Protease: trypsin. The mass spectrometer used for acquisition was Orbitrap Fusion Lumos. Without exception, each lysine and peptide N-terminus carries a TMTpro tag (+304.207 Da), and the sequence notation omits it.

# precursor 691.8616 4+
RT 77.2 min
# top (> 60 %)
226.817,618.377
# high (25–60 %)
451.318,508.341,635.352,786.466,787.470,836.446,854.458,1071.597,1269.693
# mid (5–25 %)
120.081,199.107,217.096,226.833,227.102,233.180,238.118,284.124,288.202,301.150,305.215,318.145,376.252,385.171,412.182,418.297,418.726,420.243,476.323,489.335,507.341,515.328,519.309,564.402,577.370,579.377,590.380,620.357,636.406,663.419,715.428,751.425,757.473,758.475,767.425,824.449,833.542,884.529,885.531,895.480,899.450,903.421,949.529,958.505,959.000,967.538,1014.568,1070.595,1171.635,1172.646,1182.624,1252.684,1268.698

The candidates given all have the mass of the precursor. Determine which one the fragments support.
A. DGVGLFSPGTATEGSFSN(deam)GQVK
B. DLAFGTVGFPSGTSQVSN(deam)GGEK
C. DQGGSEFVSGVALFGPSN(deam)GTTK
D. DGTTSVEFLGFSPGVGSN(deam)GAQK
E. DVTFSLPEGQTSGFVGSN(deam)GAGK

E, which is DVTFSLPEGQTSGFVGSN(deam)GAGK.

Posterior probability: 98%
Annotation: y1 +K 451.318, y2 +G 508.341, y3 +A 579.377, y5 +N(deam)G 751.425, y7 +GS 895.480, y16++ 899.450, b1 +D 420.243, b2 +V 519.309, b3 +T 620.357, b4 +F 767.425, b5 +S 854.458, b6 +L 967.538, b5-H2O 836.446, b6-H2O 949.529, int. PEG 284.124, int. PEGQ 412.182, Imm-F 120.081, cleaved tag 305.215